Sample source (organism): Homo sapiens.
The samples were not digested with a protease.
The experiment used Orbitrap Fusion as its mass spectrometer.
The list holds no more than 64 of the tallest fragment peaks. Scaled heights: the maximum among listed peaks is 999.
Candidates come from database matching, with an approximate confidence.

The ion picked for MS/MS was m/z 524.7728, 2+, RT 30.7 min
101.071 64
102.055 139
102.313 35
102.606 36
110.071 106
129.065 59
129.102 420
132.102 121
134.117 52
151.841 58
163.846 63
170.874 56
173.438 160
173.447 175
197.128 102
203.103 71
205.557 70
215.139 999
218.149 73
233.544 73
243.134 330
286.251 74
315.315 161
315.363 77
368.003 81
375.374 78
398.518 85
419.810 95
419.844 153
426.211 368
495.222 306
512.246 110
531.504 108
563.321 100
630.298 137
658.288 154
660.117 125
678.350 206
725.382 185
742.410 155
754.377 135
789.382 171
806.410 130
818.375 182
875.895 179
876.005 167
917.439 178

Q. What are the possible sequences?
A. LEQDKGM(+15.99)VI
Certainty: firm

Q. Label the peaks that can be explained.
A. a2 = 215.139; b2 = 243.134; y6 = 678.350; b7 = 818.375; b8 = 917.439; y7-NH3 = 789.382; y7-CH4SO = 742.410; immonium E = 102.055; b7-CH4SO = 754.377; y7 = 806.410; y1 = 132.102; y5 = 563.321; immonium Q = 101.071

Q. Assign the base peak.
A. m/z 215.139 corresponds to a2, i.e. the first 2 residues (LE), charge 1+, minus CO.